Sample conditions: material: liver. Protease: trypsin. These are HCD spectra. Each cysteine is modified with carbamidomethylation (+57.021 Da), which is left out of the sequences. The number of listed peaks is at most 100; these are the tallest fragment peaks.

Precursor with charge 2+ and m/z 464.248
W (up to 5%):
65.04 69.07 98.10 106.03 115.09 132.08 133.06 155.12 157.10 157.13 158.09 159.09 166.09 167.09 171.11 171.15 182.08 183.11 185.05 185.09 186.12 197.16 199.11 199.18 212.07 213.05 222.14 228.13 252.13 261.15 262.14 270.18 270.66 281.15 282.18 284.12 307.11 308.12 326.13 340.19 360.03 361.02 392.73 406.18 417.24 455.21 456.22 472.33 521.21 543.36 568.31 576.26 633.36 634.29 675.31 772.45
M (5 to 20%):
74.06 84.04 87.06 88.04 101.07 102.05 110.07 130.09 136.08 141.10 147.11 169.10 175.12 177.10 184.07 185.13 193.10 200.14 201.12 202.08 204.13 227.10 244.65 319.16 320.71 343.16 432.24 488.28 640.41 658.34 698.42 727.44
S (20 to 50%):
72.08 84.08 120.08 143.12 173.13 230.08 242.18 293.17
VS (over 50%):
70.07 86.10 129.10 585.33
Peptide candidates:
1) NDLPALER: near certain, 98%
PTMs: none | Precursor neutral mass: 926.481 Da | Stretches of unproven order: N1-D2, L6-E7
What each peak is:
  175.12 y1
  417.24 y3
  488.28 y4
  244.65 y4(2+)
  585.33 y5
  293.17 y5(2+)
  698.42 y6
  230.08 b2
  343.16 b3
  158.09 y1-NH3
  568.31 y5-NH3
  212.07 b2-H2O
  213.05 b2-NH3
  326.13 b3-NH3
  87.06 a1
  202.08 a2
  282.18 internal-LPA
  70.07 imm(P)
  84.04 imm(E-H2O)
  86.10 imm(L/I)
  88.04 imm(D)
  102.05 imm(E)